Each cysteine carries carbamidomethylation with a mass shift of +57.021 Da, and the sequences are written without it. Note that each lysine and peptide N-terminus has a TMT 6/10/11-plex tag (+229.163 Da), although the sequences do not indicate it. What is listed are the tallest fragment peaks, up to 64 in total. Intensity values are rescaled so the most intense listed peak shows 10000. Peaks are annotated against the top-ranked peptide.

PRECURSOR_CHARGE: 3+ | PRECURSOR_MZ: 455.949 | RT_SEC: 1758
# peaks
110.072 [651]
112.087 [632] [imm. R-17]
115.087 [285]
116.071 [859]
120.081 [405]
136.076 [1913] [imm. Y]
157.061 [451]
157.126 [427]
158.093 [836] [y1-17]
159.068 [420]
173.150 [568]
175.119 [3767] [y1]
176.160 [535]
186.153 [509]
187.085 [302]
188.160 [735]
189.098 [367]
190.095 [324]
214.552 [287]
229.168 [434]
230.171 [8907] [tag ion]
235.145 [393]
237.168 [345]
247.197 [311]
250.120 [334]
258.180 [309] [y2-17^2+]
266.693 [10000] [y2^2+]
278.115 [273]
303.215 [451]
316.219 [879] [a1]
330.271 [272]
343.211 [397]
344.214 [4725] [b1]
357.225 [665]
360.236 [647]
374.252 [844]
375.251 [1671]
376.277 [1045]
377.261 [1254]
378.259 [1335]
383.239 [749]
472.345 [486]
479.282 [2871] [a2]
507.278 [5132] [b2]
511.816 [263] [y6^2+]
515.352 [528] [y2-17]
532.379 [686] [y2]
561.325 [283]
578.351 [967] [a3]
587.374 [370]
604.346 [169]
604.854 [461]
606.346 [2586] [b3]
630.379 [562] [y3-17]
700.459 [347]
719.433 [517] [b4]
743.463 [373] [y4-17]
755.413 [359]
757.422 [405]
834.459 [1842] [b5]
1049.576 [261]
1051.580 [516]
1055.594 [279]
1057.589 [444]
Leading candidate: NYVIDKR [99%]
Calculated mass: 1364.8182 Da | Explained intensity: 68% | Bonds covered: 6 of 6 | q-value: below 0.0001 | From protein: Titin (Ttn, A2ASS6) | Residues: 25938-25944 | Precursor neutral mass: 1364.825 Da

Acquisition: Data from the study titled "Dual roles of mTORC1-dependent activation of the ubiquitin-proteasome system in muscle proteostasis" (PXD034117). In terms of species, the sample is from Mus musculus. Sample details: material: skeletal muscle. The proteins had been digested by trypsin. Acquisition was done on Q Exactive HF.